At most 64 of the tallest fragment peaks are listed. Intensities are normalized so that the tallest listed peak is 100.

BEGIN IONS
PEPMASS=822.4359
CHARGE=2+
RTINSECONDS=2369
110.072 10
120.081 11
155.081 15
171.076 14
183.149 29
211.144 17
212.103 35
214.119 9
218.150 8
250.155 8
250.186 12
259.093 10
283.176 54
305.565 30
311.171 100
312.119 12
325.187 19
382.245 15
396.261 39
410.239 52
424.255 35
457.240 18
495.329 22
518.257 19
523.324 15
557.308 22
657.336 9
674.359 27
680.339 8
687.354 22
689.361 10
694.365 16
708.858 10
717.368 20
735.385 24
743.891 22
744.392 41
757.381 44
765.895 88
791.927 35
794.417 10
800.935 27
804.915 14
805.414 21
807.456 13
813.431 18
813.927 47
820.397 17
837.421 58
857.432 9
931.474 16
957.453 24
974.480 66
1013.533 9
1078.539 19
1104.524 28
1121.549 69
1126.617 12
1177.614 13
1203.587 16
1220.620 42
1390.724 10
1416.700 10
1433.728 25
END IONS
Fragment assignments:
674.359: y6
837.421: y7
974.480: y8
1121.549: y9
1220.620: y10
1433.728: y13
717.368: y13 2+
765.895: y14 2+
211.144: b2
325.187: b4
424.255: b5
523.324: b6
807.456: b8
735.385: b14 2+
657.336: y6-NH3
820.397: y7-NH3
957.453: y8-NH3
1104.524: y9-NH3
1203.587: y10-NH3
680.339: y12-NH3 2+
1416.700: y13-NH3
708.858: y13-NH3 2+
757.381: y14-NH3 2+
250.155: b3-H2O
183.149: a2
396.261: a5
495.329: a6
813.431: precursor-H2O 2+
813.927: precursor-NH3 2+
155.081: internal PG
212.103: internal PGG
214.119: internal GGV
311.171: internal PGGV
410.239: internal PGGVV
557.308: internal PGGVVF
110.072: imm. H
120.081: imm. F
Proposed sequence: LPGGVVFHYR(+0.98)PGSTR
Confidence: 0.50
Could also be: LPGGVVFHYRPGSTR(+0.98) (0.30)

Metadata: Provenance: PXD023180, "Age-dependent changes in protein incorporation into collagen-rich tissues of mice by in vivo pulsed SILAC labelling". Sample origin: Mus musculus. Experimental condition: treatment: pulsed SILAC heavy lysine diet. Protein cleavage by trypsin. Fragmentation technique: HCD.